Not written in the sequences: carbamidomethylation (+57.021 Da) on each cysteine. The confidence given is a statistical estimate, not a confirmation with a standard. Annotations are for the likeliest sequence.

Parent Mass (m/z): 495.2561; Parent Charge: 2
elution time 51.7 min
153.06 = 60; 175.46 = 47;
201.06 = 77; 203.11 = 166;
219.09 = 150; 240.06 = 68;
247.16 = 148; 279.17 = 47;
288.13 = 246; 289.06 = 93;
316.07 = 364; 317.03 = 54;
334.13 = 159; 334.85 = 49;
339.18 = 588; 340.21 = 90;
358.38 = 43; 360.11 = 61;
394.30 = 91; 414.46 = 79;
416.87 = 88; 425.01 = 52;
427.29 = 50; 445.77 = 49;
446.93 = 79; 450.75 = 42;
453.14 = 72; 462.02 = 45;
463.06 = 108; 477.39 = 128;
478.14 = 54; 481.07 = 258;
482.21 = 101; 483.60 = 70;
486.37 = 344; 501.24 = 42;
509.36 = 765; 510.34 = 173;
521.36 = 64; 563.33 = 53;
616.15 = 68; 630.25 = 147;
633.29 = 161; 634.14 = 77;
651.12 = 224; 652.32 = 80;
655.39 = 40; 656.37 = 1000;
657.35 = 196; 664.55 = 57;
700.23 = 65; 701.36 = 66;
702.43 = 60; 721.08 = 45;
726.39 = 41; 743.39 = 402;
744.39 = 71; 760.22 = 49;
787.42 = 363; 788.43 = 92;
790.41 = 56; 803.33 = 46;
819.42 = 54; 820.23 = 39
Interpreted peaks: [(153.06, "y(1)"), (339.18, "y(3)"), (509.36, "y(5)"), (656.37, "y(6)"), (787.42, "y(7)"), (394.30, "y(7)++"), (203.11, "b(2)"), (334.13, "b(3)"), (481.07, "b(4)"), (651.12, "b(6)"), (316.07, "b(3)-H2O"), (463.06, "b(4)-H2O"), (633.29, "b(6)-H2O"), (819.42, "b(8)-H2O"), (453.14, "a(4)"), (486.37, "precursor-H2O++"), (482.21, "b(4) 13C"), (510.34, "y(5) 13C"), (634.14, "b(6)-H2O 13C"), (652.32, "b(6) 13C"), (657.35, "y(6) 13C"), (788.43, "y(7) 13C")]
Shortlist:
  DSMFGISVK(+6.02), 99%
Modifications: a heavy SILAC label on K9
Calculated mass: 988.4995 Da
Share of listed intensity explained: 62%
Bonds covered: 5 of 8
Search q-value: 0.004
Source protein: Integrin alpha-6 (Itga6, Q61739)
Taxon: Mus musculus
Precursor neutral mass: 988.498 Da
Stretches of unproven order: D1-S2, G5-I6, S7-V8

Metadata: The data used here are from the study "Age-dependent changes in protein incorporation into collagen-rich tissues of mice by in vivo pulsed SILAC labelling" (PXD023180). Organism of origin: Mus musculus. The sample: treatment: pulsed SILAC heavy lysine diet. Protein cleavage by trypsin. Fragmented by CID. Fragment m/z values are accurate only to about 0.5.